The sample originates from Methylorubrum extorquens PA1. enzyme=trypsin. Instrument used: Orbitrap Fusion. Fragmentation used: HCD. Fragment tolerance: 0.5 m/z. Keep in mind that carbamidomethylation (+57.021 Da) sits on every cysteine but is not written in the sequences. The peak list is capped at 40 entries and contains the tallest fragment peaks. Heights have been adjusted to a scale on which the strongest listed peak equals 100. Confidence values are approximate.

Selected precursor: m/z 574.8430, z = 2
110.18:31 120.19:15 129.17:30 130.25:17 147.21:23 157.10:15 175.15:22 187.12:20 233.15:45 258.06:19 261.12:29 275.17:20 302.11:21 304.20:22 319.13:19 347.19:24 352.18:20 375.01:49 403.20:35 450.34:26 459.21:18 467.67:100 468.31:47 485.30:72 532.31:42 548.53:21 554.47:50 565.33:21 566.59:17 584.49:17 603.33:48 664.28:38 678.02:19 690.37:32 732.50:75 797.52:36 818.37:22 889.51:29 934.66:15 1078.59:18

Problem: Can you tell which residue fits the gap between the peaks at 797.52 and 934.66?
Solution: The spacing of 137.14 matches histidine (H), whose residue mass is 137.06.

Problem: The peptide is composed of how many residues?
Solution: It has 10 residues.

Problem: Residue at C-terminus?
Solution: Lysine (K).

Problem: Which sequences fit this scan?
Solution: TLHNVVPLQK
Estimated confidence: 0.99

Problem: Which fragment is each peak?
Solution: 147.21 (y1) | 275.17 (y2) | 485.30 (y4) | 584.49 (y5) | 797.52 (y7) | 934.66 (y8) | 467.67 (y8(2+)) | 352.18 (b3) | 565.33 (b5) | 664.28 (b6) | 129.17 (y1-18) | 258.06 (y2-17) | 187.12 (a2) | 110.18 (immonium H)

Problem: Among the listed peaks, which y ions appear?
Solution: y1, y2, y4, y5, y7 and y8.